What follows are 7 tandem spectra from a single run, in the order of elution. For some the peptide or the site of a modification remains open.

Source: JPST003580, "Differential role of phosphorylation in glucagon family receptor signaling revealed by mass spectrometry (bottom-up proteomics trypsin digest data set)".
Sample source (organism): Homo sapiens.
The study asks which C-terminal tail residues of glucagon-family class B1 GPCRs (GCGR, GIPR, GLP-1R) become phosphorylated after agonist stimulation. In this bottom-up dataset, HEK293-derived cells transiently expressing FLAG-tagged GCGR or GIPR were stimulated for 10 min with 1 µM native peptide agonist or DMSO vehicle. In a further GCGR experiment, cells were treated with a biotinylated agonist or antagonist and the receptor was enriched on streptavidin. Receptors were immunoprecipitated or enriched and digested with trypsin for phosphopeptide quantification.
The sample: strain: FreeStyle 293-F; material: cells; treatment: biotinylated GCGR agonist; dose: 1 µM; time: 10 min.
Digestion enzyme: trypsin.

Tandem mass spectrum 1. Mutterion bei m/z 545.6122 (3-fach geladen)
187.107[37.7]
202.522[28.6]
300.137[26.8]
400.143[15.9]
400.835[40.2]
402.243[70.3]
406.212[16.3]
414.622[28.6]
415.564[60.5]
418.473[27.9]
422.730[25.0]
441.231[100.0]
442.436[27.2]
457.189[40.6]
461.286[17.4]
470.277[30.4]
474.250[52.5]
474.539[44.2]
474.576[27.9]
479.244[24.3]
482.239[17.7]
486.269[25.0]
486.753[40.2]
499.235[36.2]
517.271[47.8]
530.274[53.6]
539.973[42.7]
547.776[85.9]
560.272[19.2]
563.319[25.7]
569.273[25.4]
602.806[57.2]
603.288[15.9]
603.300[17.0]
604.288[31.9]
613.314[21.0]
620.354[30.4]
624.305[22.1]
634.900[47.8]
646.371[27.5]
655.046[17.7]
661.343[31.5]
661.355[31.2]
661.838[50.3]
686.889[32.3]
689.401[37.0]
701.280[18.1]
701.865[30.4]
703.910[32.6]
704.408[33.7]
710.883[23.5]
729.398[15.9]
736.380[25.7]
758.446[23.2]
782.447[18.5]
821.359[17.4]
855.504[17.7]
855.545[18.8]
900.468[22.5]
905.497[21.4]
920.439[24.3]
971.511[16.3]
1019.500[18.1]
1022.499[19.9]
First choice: DVVVQH(cam)VHFDGLGR
P(correct): 30%
Not ruled out: DVVVQHVH(cam)FDGLGR, probability 10%; something unlisted, probability 60%
Matched peaks, assuming the first: 187.107 a2, 402.243 y4, 441.231 y11^3, 474.250 y12^3, 517.271 y5, 547.776 y9^2, 602.806 y10-H2O^2, 603.288 y10-NH3^2, 661.343 y11^2, 701.865 y12-H2O^2, 710.883 y12^2, 900.468 y8, 971.511 b8

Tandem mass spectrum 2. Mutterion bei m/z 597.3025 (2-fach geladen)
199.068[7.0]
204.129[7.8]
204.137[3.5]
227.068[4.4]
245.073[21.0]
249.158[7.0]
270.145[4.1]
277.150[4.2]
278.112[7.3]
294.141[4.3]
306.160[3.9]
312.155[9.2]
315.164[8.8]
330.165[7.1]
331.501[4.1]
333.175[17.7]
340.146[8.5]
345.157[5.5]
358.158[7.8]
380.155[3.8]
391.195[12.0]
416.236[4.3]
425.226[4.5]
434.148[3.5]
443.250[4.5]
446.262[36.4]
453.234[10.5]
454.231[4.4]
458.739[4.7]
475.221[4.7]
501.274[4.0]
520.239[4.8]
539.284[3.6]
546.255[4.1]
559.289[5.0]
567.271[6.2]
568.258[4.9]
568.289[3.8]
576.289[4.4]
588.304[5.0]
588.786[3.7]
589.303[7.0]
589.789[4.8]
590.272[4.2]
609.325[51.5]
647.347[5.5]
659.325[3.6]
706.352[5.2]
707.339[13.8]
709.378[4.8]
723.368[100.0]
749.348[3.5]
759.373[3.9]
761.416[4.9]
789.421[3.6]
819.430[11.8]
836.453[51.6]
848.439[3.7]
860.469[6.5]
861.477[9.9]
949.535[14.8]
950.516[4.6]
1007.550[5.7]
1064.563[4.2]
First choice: EDILNYLE(cam)K
P(correct): 70%
Not ruled out: EDILNYLEK(cam), probability 5%; something unlisted, probability 25%
Matched peaks, assuming the first: 227.068 b2-H2O, 278.112 internal-NY, 315.164 y2-H2O, 330.165 a3, 333.175 y2, 358.158 b3, 391.195 internal-LNY, 446.262 y3, 453.234 b4-H2O, 568.258 b5-NH3, 588.304 p-H2O^2, 609.325 y4, 723.368 y5, 819.430 y6-NH3, 836.453 y6, 949.535 y7, 1064.563 y8

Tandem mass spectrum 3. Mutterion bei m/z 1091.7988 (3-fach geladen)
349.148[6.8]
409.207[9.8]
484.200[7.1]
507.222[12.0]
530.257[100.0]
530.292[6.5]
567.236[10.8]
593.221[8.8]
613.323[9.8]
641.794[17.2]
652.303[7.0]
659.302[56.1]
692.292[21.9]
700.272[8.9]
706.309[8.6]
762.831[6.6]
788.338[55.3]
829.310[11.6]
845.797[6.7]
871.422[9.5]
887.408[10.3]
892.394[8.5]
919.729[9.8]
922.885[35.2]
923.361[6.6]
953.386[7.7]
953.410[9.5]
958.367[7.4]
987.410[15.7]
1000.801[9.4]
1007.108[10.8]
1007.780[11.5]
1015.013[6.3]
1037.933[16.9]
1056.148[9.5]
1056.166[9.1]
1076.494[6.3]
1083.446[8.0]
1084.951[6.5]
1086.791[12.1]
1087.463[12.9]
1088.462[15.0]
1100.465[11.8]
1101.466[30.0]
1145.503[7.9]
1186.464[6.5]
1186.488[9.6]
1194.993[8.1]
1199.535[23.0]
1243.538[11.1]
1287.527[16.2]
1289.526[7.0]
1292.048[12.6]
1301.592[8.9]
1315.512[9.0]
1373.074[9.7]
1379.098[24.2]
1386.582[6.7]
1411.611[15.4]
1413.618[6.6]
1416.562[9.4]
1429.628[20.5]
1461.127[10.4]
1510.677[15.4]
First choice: (cam)-YQDEVFGGFVTEPQEESEEEVEEPEER
P(correct): 45%
Not ruled out: something unlisted, probability 55%
Matched peaks: 349.148 b2, 484.200 internal-EPQE, 530.257 y4, 593.221 b4, 659.302 y5, 692.292 b5, 788.338 y6, 887.408 y7, 922.885 y15^2, 953.410 b8, 987.410 y16^2, 1037.933 y17^2, 1083.446 b9-NH3, 1087.463 y18^2, 1100.465 b9, 1145.503 y9, 1199.535 b10, 1411.611 b12-H2O, 1429.628 b12

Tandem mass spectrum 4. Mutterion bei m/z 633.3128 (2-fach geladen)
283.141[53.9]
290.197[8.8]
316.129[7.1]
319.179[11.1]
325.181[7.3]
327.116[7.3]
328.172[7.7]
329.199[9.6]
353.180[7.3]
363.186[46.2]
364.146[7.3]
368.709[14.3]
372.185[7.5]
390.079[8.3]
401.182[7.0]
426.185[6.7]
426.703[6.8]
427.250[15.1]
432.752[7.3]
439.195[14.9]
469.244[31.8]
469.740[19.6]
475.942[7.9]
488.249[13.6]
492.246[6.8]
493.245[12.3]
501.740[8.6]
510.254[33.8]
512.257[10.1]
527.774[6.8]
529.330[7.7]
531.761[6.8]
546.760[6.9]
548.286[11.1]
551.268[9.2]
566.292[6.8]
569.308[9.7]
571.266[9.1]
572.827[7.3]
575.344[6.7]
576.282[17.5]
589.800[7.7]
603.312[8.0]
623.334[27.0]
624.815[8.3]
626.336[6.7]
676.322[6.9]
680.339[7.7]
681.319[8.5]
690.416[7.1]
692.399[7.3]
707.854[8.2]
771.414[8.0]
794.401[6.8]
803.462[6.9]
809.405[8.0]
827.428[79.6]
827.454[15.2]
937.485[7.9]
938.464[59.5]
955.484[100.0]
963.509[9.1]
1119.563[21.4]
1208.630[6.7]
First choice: FYQGFLFSEK
P(correct): 99%
Mods: none; Calculated monoisotopic mass: 1264.6128 Da
Matched peaks: 283.141 a2, 363.186 y3, 364.146 internal-FSE, 439.195 b3, 469.244 y8-H2O^2, 492.246 y4-H2O, 510.254 y4, 551.268 y9-NH3^2, 623.334 y5, 827.428 y7, 938.464 y8-NH3, 955.484 y8

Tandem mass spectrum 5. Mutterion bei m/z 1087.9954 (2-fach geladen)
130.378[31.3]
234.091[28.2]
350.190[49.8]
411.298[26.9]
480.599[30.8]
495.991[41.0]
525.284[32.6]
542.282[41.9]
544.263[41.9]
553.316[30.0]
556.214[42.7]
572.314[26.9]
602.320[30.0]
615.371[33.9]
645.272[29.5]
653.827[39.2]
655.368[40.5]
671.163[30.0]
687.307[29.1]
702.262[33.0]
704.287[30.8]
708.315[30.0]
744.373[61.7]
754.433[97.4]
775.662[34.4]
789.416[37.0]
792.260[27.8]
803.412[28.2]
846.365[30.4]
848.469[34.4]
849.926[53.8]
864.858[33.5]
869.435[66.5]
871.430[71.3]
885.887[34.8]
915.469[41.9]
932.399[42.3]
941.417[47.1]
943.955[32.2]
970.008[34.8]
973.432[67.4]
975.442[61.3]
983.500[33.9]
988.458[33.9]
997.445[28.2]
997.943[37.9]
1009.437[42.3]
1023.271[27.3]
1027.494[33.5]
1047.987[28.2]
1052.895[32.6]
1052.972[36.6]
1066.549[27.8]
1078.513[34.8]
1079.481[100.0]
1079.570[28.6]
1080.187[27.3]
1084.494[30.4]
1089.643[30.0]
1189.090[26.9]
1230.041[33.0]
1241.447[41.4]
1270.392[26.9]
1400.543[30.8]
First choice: ALLIDEVC(cam)C(cam)QNDGPHSALY
P(correct): 65%
Not ruled out: something unlisted, probability 35%
Matched peaks: 411.298 b4, 655.368 b6, 744.373 y7, 754.433 b7, 932.399 b17-NH3^2, 973.432 y9, 988.458 b18-H2O^2, 997.445 b18^2, 997.943 b18^2 iso1, 1079.481 p-NH3^2

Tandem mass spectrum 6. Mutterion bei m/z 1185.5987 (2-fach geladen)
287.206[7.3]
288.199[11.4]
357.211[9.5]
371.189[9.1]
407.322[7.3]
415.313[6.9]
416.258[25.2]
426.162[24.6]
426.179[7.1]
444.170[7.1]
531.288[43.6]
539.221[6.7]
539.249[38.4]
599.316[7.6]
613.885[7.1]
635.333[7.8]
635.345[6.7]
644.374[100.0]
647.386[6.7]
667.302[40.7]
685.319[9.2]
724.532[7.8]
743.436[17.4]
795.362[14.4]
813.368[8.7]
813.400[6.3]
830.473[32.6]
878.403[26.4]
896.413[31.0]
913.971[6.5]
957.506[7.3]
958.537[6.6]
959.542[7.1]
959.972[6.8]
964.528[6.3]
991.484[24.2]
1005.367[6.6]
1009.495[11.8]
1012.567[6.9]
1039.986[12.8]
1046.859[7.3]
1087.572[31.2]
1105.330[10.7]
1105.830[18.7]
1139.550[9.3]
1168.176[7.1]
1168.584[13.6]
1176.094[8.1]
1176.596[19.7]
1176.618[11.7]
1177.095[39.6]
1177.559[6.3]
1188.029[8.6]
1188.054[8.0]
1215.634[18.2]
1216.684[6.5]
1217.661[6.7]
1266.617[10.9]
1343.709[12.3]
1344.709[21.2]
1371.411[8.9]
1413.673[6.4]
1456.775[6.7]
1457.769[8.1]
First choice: (cam)-EQELQQTLQQEQSVLDQLR
P(correct): 50%
Not ruled out: E(cam)QELQQTLQQEQSVLDQLR, probability 10%; EQE(cam)LQQTLQQEQSVLDQLR, probability 10%; something unlisted, probability 30%
Matched peaks, assuming the first: 288.199 y2, 371.189 internal-QEL, 416.258 y3, 426.162 b3-H2O, 444.170 b3, 531.288 y4, 539.249 b4-H2O, 599.316 y10-H2O^2, 644.374 y5, 667.302 b5-H2O, 685.319 b5, 743.436 y6, 795.362 b6-H2O, 813.368 b6, 830.473 y7, 896.413 b7-H2O, 958.537 y8, 959.542 y8 iso1, 1009.495 b8-H2O, 1087.572 y9, 1176.596 p-H2O^2, 1177.095 p-NH3^2, 1215.634 y10, 1266.617 b10-NH3, 1343.709 y11, 1456.775 y12, 1457.769 y12 iso1

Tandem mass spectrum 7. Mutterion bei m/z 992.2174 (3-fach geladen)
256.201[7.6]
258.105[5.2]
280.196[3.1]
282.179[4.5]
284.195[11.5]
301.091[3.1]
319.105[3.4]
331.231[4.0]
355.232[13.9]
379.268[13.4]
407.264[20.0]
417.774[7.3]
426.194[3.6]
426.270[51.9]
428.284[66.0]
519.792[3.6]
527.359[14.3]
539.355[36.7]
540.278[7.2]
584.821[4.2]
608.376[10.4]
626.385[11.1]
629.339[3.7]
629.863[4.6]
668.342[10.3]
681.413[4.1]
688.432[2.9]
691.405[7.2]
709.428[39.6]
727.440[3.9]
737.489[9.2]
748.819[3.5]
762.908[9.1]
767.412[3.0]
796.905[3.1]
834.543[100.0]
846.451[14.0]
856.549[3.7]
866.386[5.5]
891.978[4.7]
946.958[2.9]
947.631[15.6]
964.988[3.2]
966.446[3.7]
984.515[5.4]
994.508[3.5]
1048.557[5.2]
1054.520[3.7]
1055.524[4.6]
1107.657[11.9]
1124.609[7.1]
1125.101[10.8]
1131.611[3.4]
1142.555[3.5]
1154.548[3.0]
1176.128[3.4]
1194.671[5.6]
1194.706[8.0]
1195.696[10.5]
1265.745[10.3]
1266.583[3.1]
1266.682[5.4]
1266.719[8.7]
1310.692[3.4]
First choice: (cam)-LIAALSTPSQQVQESVASC(cam)LPPLVPAIK
P(correct): 75%
Not ruled out: something unlisted, probability 25%
Matched peaks: 256.201 a2, 282.179 internal-PAI, 284.195 b2, 319.105 internal-ASC(cam), 331.231 y3, 355.232 b3, 407.264 internal-PPLV, 417.774 y8^2, 426.270 b4, 428.284 y4, 527.359 y5, 539.355 b5, 540.278 internal-PSQQV, 608.376 b6-H2O, 626.385 b6, 709.428 b7-H2O, 727.440 b7, 737.489 y7, 834.543 y8, 846.451 y16-NH3^2, 947.631 y9, 1107.657 y10, 1124.609 y21^2, 1194.706 y11, 1265.745 y12, 1266.682 y24-NH3^2, 1266.719 b12, 1310.692 y25^2